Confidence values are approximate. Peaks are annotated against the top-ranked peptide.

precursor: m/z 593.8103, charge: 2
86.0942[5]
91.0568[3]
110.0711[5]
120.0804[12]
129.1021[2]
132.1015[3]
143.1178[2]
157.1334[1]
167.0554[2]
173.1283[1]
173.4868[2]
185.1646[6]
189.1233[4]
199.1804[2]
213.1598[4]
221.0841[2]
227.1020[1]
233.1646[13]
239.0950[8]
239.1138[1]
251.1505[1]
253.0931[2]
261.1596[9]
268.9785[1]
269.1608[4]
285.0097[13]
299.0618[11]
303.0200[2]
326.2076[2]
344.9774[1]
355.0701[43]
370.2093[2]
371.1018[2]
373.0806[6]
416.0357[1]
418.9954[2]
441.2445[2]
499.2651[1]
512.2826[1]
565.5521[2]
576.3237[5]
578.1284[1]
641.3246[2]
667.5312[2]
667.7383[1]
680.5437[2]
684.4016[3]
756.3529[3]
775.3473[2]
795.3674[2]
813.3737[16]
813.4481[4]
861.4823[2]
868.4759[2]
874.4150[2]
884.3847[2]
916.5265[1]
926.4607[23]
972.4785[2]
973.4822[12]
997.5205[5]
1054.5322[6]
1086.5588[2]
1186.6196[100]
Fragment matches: 132.1015 -> y1+, 269.1608 -> y2+, 370.2093 -> y3+, 441.2445 -> y4+, 512.2826 -> y5+, 641.3246 -> y6+, 756.3529 -> y7+, 813.3737 -> y8+, 926.4607 -> y9+, 261.1596 -> b2+, 251.1505 -> y2-H2O+, 795.3674 -> y8-H2O+, 233.1646 -> a2+, 110.0711 -> imm(H), 120.0804 -> imm(F)
Possible peptides:
1. FLIGDEAATHL [0.99]
Modifications: none
Molecular formula: C54H83N13O17
Monoisotopic mass: 1185.6030 Da
Precursor error: +2.6 ppm
Intensity explained: 25%
Bond coverage: 9 of 10
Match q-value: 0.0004
Taxon: Homo sapiens
Measured neutral mass: 1185.606 Da

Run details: Organism(s): Homo sapiens. Recorded for this sample: run type: fraction series; strain: SK-N-MC expressing HLA-A*02:01; material: cells; health: Ewing sarcoma; treatment: untreated; extract: HLA class I peptides (bb7.2 immunoprecipitation); fraction: 6. Digestion protocol: none (no protease). The experiment used Orbitrap Fusion as its mass spectrometer.